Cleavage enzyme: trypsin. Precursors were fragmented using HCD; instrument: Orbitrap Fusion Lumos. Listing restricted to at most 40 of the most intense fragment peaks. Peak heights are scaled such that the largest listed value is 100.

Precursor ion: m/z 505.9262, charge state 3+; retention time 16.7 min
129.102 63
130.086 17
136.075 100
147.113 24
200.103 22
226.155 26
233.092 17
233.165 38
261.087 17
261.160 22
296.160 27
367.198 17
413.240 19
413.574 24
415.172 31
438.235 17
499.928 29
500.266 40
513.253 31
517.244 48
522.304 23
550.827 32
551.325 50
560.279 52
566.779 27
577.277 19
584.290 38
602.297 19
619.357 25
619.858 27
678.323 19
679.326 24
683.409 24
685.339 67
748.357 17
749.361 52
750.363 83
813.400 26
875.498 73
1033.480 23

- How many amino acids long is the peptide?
  Peptide length = 14 residues.

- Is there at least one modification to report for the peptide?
  Nope.

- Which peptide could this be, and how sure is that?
  QALAVGYQTASHNR (99%)

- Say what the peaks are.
  513.25 is y4 | 584.29 is y5 | 685.34 is y6 | 813.40 is y7 | 1033.48 is y9 | 517.24 is y9(2+) | 566.78 is y10(2+) | 602.30 is y11(2+) | 200.10 is b2 | 296.16 is b3-17 | 367.20 is b4-17 | 522.30 is b6-18 | 499.93 is prec-18(3+) | 136.08 is imm Y | 500.27 is prec-18(3+) M+1

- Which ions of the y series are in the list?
  y4, y5, y6, y7, y9, y10 and y11.